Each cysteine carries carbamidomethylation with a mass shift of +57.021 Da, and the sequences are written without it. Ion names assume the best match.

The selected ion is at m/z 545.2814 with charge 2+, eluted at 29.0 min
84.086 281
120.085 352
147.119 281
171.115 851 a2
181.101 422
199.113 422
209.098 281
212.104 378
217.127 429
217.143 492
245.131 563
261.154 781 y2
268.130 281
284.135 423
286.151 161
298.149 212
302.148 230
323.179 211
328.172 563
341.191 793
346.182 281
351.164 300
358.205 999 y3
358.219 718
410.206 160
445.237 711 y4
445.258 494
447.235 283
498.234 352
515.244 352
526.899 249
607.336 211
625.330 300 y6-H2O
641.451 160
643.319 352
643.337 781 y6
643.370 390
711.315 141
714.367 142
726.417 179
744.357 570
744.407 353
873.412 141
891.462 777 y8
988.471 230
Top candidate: TPFTPTSPNK, 99%
Calculated monoisotopic mass: 1088.5502 Da
Precursor mass error: -1.8 ppm
Share of listed intensity explained: 29%
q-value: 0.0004
Protein's organism: Helicobacter pylori
Measured neutral mass: 1088.548 Da
Residues the ladder does not order: T1-P2, F3-T4, P5-T6, N9-K10

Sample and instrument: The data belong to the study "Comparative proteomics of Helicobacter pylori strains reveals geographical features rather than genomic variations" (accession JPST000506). Experimental condition: organism: Helicobacter pylori. Digestion: trypsin.